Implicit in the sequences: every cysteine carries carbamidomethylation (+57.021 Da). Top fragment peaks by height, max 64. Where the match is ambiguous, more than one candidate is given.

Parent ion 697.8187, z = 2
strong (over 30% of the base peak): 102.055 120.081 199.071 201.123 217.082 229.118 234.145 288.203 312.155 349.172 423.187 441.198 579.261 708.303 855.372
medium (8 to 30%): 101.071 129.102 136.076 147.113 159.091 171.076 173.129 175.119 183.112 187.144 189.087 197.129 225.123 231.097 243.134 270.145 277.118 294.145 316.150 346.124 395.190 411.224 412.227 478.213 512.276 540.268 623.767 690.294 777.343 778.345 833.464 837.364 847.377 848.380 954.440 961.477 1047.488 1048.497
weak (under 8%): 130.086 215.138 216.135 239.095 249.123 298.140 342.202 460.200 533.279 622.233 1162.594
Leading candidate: (pyro)-QLSEVFETEDSK (99%)
PTMs: cyclisation to pyroglutamate on the N-terminus
Precursor mass error: -1.5 ppm
Share of listed intensity explained: 76%
Bonds covered: 10 of 11
Source protein: Cell division cycle-associated protein 3 (CDCA3, Q99618)
Position in protein: 92-103
Species: Homo sapiens
Measured neutral mass: 1393.623 Da
Peak labels: 101.071: imm Q; 102.055: imm E; 120.081: imm F; 129.102: y1-H2O; 130.086: y1-NH3; 147.113: y1; 173.129: internal-LS-CO; 183.112: internal-LS-H2O; 189.087: internal-SE-CO; 197.129: a2; 199.071: internal-SE-H2O; 201.123: internal-LS; 216.135: y2-H2O; 217.082: internal-SE; 225.123: b2; 229.118: internal-EV; 231.097: internal-ET; 234.145: y2; 249.123: internal-FE-CO; 277.118: internal-FE; 294.145: b3-H2O; 298.140: internal-SEV-H2O; 312.155: b3; 316.150: internal-SEV; 346.124: internal-TED; 349.172: y3; 423.187: b4-H2O; 441.198: b4; 460.200: y4-H2O; 478.213: y4; 540.268: b5; 579.261: y5; 690.294: y6-H2O; 708.303: y6; 837.364: y7-H2O; 855.372: y7; 954.440: y8

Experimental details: The origin of the sample is Homo sapiens. Recorded for this sample: run type: fraction series; strain: MHCC97H; material: cells; health: hepatocellular carcinoma; method: Q Exactive, data-dependent LC-MS/MS. The fragments were produced by HCD.